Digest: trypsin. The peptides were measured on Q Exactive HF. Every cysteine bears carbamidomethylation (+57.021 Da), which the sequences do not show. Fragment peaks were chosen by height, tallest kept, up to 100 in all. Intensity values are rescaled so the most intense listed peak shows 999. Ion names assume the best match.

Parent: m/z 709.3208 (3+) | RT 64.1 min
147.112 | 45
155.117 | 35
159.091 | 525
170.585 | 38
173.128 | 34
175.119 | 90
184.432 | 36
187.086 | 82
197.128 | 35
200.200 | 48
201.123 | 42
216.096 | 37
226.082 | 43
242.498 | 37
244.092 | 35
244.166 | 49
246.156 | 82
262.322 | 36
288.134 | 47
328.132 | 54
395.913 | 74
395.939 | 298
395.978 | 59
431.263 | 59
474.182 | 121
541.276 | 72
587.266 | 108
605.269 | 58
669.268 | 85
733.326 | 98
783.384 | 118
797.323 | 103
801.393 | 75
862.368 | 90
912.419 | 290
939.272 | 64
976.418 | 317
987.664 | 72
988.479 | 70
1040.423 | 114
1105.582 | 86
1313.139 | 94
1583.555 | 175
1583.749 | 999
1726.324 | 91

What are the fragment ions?
175.119,y1
246.156,y2
669.268,y5
797.323,y6
474.182,b4
587.266,b5
801.393,b7
976.418,b16++
605.269,y5-CH4SO
733.326,y6-CH4SO
862.368,y7-CH4SO
783.384,b7-H2O
159.091,Imm-W

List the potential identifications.
DDKDILTWVNEQM[Oxidation]M[Oxidation]EAR
Confidence in the match: near certain

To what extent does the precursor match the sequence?
The calculated m/z comes out at 709.3225, for an error of -2.4 ppm.

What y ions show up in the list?
y1, y2, y5 and y6.

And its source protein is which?
Fimbrin (FM, Q26574), residues 515 to 531; number of other genes with the same peptide: 1.